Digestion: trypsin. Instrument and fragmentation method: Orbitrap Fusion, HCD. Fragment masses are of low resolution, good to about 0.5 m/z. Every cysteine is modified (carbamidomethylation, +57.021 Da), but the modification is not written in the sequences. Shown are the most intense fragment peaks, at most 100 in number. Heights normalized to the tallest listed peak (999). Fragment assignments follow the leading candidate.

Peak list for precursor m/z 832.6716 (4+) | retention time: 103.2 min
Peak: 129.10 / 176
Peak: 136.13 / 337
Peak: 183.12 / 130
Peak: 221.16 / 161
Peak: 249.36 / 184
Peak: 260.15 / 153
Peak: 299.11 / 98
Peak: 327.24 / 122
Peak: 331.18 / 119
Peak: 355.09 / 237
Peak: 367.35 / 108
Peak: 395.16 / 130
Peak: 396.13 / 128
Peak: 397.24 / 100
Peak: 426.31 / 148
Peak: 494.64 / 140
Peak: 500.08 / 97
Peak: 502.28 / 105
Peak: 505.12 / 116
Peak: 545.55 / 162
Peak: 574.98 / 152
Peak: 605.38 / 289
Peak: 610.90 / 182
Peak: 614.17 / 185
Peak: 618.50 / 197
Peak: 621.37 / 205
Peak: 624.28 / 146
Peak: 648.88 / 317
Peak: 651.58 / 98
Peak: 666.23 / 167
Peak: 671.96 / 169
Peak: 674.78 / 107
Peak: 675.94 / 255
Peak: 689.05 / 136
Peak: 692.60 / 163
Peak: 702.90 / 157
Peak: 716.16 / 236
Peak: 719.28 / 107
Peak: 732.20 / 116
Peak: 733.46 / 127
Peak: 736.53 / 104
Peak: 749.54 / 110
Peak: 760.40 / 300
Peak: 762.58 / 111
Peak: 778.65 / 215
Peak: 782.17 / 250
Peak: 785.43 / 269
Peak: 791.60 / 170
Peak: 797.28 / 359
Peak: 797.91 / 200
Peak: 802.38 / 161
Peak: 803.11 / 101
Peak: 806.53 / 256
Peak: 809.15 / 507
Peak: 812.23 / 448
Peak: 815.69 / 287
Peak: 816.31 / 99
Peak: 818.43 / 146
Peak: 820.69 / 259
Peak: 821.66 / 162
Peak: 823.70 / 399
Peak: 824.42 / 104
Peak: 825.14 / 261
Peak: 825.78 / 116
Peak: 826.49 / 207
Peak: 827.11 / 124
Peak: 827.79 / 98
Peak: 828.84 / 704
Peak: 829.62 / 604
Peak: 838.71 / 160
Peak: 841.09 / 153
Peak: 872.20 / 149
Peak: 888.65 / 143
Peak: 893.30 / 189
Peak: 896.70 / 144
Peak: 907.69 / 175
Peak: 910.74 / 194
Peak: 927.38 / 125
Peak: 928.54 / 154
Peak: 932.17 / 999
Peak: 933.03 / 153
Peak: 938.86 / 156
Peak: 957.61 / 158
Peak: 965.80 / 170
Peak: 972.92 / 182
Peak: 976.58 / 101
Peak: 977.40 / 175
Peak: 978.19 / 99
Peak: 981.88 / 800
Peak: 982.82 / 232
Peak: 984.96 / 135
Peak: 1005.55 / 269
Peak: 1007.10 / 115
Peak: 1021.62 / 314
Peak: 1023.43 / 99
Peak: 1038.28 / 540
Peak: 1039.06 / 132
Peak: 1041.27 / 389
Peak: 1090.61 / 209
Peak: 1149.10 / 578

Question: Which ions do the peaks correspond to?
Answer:
- 621.37: y5
- 749.54: y6
- 1021.62: y9
- 896.70: y16++
- 932.17: y17++
- 981.88: y18++
- 1038.28: y19++
- 260.15: b2
- 614.17: b5
- 927.38: b8
- 1090.61: b9
- 733.46: b12++
- 826.49: b14++
- 797.28: b7-NH3
- 136.13: Imm-Y

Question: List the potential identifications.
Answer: MKPEQEAIYYLVADDVEALKNSAQLEGFR (prob. 99%)

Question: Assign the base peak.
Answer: m/z 932.17 = y17++; the last 17 residues (ADDVEALKNSAQLEGFR), charge 2+.